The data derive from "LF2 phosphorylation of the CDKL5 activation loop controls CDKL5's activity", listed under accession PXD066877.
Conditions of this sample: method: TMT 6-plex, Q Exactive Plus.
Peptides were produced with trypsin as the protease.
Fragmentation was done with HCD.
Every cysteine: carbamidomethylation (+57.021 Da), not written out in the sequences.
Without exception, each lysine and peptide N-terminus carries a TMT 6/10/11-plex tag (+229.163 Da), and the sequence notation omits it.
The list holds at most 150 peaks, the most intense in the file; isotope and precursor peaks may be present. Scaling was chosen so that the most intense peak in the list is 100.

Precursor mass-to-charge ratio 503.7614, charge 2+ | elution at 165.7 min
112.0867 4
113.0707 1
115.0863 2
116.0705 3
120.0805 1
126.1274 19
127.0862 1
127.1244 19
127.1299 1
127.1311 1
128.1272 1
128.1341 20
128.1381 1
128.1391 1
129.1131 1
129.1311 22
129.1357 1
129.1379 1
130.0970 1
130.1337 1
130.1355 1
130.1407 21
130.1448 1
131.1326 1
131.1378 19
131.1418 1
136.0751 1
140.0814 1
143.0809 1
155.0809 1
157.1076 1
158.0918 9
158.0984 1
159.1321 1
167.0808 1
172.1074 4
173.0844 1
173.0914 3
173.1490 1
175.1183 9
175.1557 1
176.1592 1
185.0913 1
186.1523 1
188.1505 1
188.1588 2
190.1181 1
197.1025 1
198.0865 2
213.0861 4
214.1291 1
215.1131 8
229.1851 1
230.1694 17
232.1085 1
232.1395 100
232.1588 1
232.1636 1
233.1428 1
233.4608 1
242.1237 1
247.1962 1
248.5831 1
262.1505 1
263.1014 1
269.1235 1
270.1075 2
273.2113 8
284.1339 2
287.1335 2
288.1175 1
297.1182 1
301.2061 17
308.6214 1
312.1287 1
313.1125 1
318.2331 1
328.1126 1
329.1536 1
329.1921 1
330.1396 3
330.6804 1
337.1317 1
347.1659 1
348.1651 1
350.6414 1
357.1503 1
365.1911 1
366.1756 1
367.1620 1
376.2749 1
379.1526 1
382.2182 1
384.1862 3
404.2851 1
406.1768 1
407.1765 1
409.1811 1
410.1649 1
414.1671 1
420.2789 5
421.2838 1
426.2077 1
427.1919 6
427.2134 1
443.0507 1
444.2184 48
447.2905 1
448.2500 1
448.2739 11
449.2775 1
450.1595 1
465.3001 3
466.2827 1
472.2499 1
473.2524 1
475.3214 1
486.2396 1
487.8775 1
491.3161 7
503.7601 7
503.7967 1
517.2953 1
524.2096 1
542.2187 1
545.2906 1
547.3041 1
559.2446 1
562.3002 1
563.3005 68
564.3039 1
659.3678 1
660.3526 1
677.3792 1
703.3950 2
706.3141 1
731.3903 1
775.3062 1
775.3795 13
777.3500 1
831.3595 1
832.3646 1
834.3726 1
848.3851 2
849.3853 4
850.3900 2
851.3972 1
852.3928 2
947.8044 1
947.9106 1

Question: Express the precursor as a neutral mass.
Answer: The expression (m/z − 1.00728) × 2 evaluates to 1005.508 Da.

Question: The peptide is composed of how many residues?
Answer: The peptide has 7 residues.

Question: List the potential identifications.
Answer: AFDPDGR (near certain, 99%)

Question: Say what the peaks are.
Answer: 175.1183 y1, 232.1395 y2, 347.1659 y3, 444.2184 y4, 559.2446 y5, 706.3141 y6, 301.2061 b1, 448.2739 b2, 563.3005 b3, 660.3526 b4, 775.3795 b5, 157.1076 y1-H2O, 158.0918 y1-NH3, 214.1291 y2-H2O, 215.1131 y2-NH3, 329.1536 y3-H2O, 330.1396 y3-NH3, 426.2077 y4-H2O, 427.1919 y4-NH3, 542.2187 y5-NH3, 545.2906 b3-H2O, 273.2113 a1, 420.2789 a2, 503.7601 p²⁺, 185.0913 int. DP-CO, 213.0861 int. DP, 263.1014 int. FD, 270.1075 int. PDG, 328.1126 int. DPD, 112.0867 Imm-R-NH3, 120.0805 Imm-F, 129.1131 Imm-R, 230.1694 whole tag, 126.1274 reporter, 127.1244 reporter, 127.1299 reporter, 127.1311 reporter, 128.1272 reporter, 128.1341 reporter, 128.1381 reporter, 128.1391 reporter, 129.1311 reporter, 129.1357 reporter, 129.1379 reporter, 130.1337 reporter, 130.1355 reporter, 130.1407 reporter, 130.1448 reporter, 131.1326 reporter, 131.1378 reporter, 131.1418 reporter, 233.1428 y2 isotope, 421.2838 a2 isotope, 427.2134 y4-H2O isotope, 449.2775 b2 isotope, 564.3039 b3 isotope